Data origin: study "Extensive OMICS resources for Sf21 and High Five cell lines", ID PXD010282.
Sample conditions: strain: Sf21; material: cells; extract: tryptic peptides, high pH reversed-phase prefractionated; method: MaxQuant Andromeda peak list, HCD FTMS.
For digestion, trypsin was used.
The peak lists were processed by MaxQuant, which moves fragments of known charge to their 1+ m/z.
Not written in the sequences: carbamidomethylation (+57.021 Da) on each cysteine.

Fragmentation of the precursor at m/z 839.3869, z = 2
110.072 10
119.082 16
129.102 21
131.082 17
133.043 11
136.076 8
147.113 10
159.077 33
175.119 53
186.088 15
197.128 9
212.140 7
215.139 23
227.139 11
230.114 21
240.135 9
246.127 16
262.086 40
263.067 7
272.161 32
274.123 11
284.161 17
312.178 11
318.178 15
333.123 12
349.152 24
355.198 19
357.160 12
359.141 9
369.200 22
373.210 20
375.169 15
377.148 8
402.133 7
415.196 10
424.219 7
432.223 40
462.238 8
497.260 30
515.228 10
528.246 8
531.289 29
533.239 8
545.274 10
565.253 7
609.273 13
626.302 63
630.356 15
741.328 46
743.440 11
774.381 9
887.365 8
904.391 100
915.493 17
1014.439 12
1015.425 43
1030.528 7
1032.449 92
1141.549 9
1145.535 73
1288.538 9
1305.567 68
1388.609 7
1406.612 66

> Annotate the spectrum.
{"Imm-H": 110.072, "a2": 131.082, "Imm-C(cam)": 133.043, "Imm-Y": 136.076, "b2": 159.077, "y1": 175.119, "internal QG": 186.088, "internal IT-H2O": 197.128, "internal IT": 215.139, "internal CL-CO": 246.127, "internal TC": 262.086, "b3": 272.161, "internal CL": 274.123, "y2": 312.178, "b4-H2O": 355.198, "internal ITC-H2O": 357.160, "y3": 369.200, "b4": 373.210, "internal ITC": 375.169, "y4": 497.260, "b5-H2O": 515.228, "b5": 533.239, "y5-NH3": 609.273, "y5": 626.302, "y6": 741.328, "b7": 774.381, "y7-NH3": 887.365, "y7": 904.391, "y8-H2O": 1014.439, "y8-NH3": 1015.425, "y8": 1032.449, "y9": 1145.535, "y10-NH3": 1288.538, "y10": 1305.567, "y11-H2O": 1388.609, "y11": 1406.612}

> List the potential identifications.
SAITCLQYDEQGHR 0.99

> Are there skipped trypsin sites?
The peptide contains none.

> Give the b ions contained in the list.
b2, b3, b4, b5 and b7.